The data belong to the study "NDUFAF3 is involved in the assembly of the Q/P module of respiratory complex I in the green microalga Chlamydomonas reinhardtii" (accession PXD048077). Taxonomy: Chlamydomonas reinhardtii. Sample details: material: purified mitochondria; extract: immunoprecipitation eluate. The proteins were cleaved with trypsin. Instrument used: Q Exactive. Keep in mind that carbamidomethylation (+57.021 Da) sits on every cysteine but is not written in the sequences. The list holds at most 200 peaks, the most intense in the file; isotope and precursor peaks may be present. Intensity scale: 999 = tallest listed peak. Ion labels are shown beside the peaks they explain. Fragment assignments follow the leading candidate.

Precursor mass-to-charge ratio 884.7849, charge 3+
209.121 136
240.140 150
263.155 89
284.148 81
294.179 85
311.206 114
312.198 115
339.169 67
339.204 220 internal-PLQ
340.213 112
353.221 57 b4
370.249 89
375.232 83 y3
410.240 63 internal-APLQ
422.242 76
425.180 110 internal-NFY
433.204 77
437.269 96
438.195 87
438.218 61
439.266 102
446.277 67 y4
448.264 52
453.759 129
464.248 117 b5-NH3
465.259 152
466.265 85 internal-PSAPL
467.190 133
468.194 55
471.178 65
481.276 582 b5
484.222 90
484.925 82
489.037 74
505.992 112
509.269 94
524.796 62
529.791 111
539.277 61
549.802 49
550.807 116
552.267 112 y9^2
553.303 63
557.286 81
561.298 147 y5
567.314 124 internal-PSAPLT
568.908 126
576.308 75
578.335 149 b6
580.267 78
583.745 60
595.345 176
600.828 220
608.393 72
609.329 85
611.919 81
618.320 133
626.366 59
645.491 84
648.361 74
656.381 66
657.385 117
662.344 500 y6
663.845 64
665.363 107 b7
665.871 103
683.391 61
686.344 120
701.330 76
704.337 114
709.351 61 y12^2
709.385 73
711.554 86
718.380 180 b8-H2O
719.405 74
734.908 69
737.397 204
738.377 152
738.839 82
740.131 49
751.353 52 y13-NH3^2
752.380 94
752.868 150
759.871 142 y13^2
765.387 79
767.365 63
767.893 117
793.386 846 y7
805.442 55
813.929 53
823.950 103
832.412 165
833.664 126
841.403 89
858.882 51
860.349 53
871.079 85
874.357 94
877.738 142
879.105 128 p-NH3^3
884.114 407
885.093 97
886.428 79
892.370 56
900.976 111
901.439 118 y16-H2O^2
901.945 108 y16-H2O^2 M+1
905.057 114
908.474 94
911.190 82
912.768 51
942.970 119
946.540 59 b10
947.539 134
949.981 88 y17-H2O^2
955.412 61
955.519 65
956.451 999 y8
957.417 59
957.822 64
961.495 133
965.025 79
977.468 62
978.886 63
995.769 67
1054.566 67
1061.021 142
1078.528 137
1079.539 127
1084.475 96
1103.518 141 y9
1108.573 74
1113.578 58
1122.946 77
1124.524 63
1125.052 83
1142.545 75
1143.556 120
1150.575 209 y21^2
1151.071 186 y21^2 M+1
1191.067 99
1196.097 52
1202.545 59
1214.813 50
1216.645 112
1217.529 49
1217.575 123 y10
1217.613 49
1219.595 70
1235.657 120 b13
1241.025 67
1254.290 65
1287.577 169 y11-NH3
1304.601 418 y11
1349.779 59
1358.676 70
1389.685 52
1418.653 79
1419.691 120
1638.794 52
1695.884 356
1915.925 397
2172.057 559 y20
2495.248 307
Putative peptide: AAPLQPSAPLTSTISNFYMTDAISR (confident)
Precursor mass error: +2.4 ppm; Share of listed intensity explained: 36%; Backbone bonds with an ion: 16 of 24; Residues the ladder does not order: A1-L4, A8-L10, T11-S12, I23-R25